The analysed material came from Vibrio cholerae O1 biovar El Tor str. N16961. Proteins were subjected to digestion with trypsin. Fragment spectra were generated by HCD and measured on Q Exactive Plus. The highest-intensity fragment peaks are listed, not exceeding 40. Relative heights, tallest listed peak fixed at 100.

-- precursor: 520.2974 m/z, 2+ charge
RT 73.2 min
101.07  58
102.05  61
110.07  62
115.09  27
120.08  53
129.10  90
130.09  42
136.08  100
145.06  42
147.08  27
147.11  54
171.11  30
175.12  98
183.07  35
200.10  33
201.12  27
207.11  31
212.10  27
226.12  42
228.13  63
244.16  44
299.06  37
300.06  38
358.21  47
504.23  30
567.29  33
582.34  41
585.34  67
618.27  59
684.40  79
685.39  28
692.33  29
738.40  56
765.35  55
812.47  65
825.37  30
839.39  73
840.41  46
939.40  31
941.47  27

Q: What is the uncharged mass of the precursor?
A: 1038.580 Da, the result of (m/z minus 1.00728) times 2.

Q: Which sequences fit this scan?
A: INQVQVNPK
Confidence: high
Not ruled out: -

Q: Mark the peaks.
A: 101.07 immonium Q; 129.10 y1-H2O+; 130.09 y1-NH3+; 147.11 y1+; 228.13 b2+; 244.16 y2+; 358.21 y3+; 585.34 y5+; 684.40 y6+; 812.47 y7+

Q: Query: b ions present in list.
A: b2.